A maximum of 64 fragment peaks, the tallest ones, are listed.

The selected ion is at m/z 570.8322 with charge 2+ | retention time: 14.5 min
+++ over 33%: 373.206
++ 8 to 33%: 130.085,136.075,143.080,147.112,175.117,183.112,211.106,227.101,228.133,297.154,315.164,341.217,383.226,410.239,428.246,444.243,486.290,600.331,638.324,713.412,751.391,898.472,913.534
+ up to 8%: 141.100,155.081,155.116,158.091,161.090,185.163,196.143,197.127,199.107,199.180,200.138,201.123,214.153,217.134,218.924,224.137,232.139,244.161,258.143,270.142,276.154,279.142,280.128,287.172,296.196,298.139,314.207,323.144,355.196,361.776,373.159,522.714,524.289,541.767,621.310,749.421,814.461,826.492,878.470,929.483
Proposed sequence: LNSLLNIPEK [0.99]
Molecular formula: C51H89N13O16 | Intensity explained: 68% | Species: Homo sapiens | Precursor neutral mass: 1139.650 Da | Order not shown by the fragments: L1-N2
Fragment assignments:
- y3, 373.206
- b2, 228.133
- y6, 713.412
- SL-H2O internal, 183.112
- y8, 913.534
- y1, 147.112
- b3, 315.164
- b2-NH3, 211.106
- b3-H2O, 297.154
- PE internal, 227.101
- y4, 486.290
- LLN internal, 341.217
- y5, 600.331
- b4, 428.246
- y1-NH3, 130.085
- b4-H2O, 410.239
- SLL-H2O internal, 296.196
- y7, 826.492
- y2, 276.154
- a2, 200.138
- y2-H2O, 258.143
- SLL internal, 314.207
- SL internal, 201.123
- PE-CO internal, 199.107
- b3-NH3, 298.139
- y3-H2O, 355.196
- a3, 287.172

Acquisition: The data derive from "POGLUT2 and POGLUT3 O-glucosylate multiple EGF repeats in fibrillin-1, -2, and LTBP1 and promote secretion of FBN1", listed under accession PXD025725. Taxon: Homo sapiens. For digestion, trypsin was used. Instrument used: Q Exactive. Fragmentation used: HCD.